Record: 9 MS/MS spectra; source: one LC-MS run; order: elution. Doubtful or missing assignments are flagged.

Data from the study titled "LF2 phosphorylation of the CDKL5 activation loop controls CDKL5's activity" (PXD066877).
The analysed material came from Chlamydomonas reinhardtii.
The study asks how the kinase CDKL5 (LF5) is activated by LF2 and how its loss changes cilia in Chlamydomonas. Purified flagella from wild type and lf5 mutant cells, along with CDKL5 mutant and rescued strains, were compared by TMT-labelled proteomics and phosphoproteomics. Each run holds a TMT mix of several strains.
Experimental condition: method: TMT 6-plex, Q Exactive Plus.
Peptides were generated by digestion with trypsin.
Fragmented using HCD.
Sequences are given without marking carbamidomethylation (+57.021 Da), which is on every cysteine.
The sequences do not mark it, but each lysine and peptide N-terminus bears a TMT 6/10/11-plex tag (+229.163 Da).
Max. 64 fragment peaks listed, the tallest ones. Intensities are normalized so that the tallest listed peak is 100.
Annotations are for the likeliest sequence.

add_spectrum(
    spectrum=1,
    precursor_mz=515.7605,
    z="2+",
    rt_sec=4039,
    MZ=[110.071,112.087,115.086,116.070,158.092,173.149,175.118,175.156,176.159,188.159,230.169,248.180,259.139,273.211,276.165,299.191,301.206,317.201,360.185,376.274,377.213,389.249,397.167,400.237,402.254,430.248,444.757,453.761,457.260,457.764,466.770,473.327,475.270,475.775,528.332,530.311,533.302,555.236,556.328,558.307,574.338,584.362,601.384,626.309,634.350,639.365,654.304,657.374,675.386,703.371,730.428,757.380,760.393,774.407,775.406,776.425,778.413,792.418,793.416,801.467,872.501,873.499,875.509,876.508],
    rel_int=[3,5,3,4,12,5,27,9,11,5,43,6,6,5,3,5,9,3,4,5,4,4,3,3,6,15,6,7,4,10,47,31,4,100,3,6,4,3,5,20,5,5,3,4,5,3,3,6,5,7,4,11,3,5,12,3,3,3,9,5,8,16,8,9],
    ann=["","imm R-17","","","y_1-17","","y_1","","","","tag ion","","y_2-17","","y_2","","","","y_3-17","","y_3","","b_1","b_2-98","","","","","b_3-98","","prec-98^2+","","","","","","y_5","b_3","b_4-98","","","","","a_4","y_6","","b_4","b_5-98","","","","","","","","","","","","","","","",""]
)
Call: S[Phospho]TGVTTR
Probability correct: 95%
Modifications: phosphorylation on S1 | Chemical formula: C36[13C]4H73N11[15N]O17P | Mass error: +0.5 ppm

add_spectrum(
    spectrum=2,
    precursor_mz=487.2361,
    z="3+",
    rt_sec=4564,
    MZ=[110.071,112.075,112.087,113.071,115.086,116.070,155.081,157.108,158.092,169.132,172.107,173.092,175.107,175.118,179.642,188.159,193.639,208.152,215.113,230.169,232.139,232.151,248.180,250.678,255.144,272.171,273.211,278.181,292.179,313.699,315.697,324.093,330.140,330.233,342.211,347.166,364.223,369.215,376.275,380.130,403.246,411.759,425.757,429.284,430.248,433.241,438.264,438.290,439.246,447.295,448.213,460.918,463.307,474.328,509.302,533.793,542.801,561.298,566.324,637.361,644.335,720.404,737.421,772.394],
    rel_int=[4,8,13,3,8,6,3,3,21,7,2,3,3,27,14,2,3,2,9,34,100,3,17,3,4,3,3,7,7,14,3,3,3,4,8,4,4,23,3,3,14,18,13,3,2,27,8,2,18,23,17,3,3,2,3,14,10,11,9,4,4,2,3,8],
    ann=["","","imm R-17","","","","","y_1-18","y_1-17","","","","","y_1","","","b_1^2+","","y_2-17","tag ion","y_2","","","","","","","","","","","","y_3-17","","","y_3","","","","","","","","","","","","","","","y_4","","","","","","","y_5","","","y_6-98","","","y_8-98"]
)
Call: RGM[Oxidation]GAT[Phospho]LTDGR
Probability correct: 99%
Modifications: oxidation on M3 and phosphorylation on T6 | Chemical formula: C52[13C]4H100N18[15N]O22PS | Mass error: +0.8 ppm

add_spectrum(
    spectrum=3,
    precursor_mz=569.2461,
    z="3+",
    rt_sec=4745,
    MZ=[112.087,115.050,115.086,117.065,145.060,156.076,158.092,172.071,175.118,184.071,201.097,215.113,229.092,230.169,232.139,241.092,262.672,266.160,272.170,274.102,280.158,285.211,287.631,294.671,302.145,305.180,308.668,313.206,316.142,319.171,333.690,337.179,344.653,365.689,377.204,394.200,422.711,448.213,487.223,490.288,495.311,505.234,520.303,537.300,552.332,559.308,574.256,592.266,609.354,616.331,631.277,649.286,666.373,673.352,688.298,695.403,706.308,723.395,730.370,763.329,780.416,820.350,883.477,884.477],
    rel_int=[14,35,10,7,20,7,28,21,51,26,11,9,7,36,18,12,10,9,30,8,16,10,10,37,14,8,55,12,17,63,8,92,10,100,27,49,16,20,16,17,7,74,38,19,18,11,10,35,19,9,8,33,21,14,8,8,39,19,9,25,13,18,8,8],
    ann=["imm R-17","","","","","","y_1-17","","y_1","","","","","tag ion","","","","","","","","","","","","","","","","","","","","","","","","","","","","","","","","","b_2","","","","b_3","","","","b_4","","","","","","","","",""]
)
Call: Y[Phospho]TGGDVAPFFS[Phospho]R
Probability correct: 75%
Other contenders: YT[Phospho]GGDVAPFFS[Phospho]R (prob. 15%)
The fragments leave the site open.

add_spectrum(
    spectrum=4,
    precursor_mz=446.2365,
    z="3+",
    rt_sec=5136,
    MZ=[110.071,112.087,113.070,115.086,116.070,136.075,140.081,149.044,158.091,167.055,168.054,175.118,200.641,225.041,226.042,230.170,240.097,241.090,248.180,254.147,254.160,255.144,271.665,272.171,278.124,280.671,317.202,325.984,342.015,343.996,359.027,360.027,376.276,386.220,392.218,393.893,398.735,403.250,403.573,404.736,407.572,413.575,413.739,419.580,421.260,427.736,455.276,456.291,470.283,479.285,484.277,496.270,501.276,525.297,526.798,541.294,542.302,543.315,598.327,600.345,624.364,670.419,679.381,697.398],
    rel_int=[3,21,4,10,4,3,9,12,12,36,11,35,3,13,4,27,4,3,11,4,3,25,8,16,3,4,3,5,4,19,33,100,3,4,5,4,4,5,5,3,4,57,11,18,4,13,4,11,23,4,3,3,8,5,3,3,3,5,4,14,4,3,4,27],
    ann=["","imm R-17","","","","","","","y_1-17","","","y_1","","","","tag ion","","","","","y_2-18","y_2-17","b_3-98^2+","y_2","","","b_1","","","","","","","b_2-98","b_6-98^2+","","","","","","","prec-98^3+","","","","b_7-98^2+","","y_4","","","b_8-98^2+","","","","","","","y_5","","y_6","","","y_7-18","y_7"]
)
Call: SS[Phospho]RPGSALPR
Probability correct: 90%
Other contenders: S[Phospho]SRPGSALPR (prob. 10%)
The fragments leave the site open.
Modifications: phosphorylation on S2 | Chemical formula: C50[13C]4H95N17[15N]O19P | Mass error: +1.0 ppm

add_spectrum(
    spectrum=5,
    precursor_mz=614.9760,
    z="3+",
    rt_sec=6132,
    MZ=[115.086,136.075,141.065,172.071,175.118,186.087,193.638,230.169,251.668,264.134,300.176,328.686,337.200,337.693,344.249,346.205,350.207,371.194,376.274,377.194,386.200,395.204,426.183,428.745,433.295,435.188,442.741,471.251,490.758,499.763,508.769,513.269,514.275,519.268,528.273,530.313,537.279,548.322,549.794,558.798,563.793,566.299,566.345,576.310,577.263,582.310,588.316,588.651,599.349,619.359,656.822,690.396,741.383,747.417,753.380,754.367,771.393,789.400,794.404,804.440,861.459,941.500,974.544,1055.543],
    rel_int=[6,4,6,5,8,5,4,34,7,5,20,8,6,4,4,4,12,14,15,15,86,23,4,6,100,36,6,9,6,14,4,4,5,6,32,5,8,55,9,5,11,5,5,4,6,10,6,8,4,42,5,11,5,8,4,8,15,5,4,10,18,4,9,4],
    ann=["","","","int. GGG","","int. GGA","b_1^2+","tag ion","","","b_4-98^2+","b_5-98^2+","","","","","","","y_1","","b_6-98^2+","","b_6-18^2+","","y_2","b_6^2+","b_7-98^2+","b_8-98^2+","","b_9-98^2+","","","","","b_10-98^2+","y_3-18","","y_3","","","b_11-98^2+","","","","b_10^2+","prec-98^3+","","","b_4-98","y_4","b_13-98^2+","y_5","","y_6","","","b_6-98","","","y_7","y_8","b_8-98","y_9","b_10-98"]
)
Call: RGSS[Phospho]GDLGGGAADGK
Probability correct: 65%
Other contenders: RGS[Phospho]SGDLGGGAADGK (prob. 30%)
The fragments leave the site open.

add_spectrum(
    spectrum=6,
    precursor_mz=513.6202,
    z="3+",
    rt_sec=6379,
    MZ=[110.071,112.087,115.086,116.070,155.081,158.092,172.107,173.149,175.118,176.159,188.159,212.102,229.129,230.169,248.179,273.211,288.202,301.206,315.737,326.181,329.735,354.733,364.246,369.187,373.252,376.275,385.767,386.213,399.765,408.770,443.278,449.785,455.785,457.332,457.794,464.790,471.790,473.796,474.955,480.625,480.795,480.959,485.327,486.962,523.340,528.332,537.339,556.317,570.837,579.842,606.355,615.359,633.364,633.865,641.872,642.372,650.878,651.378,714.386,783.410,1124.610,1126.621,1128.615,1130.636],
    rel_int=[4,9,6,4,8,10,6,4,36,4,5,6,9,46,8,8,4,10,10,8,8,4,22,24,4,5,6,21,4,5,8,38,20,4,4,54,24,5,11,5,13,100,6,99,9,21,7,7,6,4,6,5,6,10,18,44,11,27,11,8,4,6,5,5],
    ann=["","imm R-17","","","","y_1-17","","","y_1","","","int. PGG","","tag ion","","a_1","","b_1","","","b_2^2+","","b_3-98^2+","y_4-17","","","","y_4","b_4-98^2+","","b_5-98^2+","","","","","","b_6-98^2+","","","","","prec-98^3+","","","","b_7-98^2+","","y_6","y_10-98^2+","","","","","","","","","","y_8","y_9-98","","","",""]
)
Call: AKS[Phospho]ASGLPGGR
Probability correct: 95%
Other contenders: AKSAS[Phospho]GLPGGR (prob. 5%)
The fragments leave the site open.
Modifications: phosphorylation on S3 | Chemical formula: C57[13C]8H114N17[15N]2O21P | Mass error: +0.3 ppm

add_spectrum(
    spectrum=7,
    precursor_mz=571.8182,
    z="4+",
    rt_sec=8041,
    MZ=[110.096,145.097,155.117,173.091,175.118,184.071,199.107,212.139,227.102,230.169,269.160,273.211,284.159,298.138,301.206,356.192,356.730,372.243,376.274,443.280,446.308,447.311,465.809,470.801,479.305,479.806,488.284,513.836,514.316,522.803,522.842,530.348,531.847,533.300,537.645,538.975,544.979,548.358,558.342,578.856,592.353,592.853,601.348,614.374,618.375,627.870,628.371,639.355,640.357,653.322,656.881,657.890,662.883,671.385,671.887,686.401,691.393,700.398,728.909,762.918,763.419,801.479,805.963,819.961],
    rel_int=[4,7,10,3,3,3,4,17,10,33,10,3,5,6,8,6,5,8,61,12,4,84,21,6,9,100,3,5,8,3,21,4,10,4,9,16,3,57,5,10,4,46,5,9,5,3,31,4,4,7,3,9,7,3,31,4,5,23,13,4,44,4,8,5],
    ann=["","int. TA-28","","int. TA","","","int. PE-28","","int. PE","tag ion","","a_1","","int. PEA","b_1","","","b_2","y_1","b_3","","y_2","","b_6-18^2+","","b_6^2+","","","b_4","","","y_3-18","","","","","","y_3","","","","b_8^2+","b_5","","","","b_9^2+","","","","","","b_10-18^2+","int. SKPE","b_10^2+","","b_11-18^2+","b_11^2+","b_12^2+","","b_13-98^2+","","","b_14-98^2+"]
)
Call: AAAASKPEASGGS[Phospho]LTAK
Probability correct: 95%
Other contenders: AAAASKPEAS[Phospho]GGSLTAK (prob. 5%)
The fragments leave the site open.
Modifications: phosphorylation on S13 | Chemical formula: C87[13C]12H170N22[15N]3O33P | Mass error: -0.3 ppm

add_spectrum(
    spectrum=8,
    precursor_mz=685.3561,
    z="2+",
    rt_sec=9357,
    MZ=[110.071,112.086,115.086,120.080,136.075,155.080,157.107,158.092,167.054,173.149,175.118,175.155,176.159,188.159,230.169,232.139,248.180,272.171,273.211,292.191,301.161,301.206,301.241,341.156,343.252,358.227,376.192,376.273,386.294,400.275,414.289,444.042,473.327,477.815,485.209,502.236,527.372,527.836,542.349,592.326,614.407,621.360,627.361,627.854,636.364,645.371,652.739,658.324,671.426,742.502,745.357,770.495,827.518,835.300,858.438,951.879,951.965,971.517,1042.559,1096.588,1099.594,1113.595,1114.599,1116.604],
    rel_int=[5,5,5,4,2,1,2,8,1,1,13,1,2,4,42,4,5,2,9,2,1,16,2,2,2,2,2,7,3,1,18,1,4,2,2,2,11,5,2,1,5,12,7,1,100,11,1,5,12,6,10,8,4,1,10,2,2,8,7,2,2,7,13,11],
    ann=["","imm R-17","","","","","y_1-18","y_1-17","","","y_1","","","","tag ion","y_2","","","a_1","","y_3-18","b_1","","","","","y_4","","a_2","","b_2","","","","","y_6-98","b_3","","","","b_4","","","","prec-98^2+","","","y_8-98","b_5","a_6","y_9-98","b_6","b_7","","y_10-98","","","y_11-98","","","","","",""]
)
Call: ALLSGVGS[Phospho]GSGR
Probability correct: 60%
Other contenders: ALLSGVGSGS[Phospho]GR (prob. 40%)
The fragments leave the site open.

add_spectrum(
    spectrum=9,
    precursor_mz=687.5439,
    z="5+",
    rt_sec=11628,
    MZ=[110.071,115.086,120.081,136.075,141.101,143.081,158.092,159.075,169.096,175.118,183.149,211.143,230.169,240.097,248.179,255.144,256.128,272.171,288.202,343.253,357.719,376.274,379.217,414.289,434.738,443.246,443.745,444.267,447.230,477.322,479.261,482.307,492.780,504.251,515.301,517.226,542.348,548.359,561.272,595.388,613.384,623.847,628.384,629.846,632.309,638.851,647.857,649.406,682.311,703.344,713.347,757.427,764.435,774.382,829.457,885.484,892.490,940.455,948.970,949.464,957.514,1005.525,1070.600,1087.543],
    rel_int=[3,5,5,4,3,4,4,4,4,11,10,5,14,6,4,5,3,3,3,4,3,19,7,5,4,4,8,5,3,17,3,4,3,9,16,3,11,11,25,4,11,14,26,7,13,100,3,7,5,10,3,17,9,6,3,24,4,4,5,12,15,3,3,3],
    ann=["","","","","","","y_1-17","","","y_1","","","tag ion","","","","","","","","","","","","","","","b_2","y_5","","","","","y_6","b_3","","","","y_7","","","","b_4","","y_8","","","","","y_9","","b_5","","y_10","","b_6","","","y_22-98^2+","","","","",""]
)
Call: VDALEQVASSPLPGAERSLGGQS[Phospho]TAAAGGGASGR
Probability correct: 30%
Other contenders: VDALEQVASSPLPGAERSLGGQST[Phospho]AAAGGGASGR (prob. 20%); VDALEQVASSPLPGAERS[Phospho]LGGQSTAAAGGGASGR (prob. 20%); VDALEQVASS[Phospho]PLPGAERSLGGQSTAAAGGGASGR (prob. 10%)
The fragments leave the site open.